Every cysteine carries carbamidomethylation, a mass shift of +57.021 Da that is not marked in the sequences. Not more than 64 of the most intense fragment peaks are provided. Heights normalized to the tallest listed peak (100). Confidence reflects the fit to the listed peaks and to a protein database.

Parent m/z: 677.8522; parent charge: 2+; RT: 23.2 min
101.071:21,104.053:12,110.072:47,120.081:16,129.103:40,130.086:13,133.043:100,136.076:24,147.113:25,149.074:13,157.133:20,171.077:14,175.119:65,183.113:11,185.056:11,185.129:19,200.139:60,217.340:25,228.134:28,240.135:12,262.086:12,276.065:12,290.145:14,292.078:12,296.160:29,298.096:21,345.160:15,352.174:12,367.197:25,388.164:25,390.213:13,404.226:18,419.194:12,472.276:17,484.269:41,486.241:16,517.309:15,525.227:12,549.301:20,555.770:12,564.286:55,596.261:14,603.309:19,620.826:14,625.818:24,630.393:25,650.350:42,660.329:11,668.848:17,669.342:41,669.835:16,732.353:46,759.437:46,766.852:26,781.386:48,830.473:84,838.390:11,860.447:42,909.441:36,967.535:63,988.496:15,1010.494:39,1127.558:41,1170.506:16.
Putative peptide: NLCHAELIQTR
Est. probability: 90%
PTMs: only the fixed ones; Calculated mass: 1353.6823 Da; Bond coverage: 9 of 10; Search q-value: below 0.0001; Precursor neutral mass: 1353.690 Da
Fragment ions: {"133.043": "C(cam) immonium", "830.473": "y7", "175.119": "y1", "967.535": "y8", "200.139": "a2", "564.286": "y9²⁺", "110.072": "H immonium", "759.437": "y6", "669.342": "prec-NH3²⁺", "484.269": "y8²⁺", "1127.558": "y9", "228.134": "b2", "388.164": "b3", "630.393": "y5", "298.096": "internal CH", "101.071": "Q immonium", "404.226": "y3", "668.848": "prec-H2O²⁺", "517.309": "y4", "620.826": "y10²⁺", "596.261": "b5", "525.227": "b4", "555.770": "y9-NH3²⁺", "838.390": "b7"}

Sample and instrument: The biological material was derived from Giardia duodenalis assemblage B. Trophozoite pellets lysed in 8 M urea, reduced, alkylated, acetone precipitated, trypsin digested; 500 ng injected in triplicate on EASY-nLC 1000 C18 60 min gradient, Q Exactive HF, top-15 data-dependent acquisition. Recorded for this sample: strain: WBC6; material: trophozoites; genotype: wild type (untransfected); medium: modified TYI-S-33. Peptides were generated by digestion with trypsin. Which instrument and fragmentation? Q Exactive HF and HCD.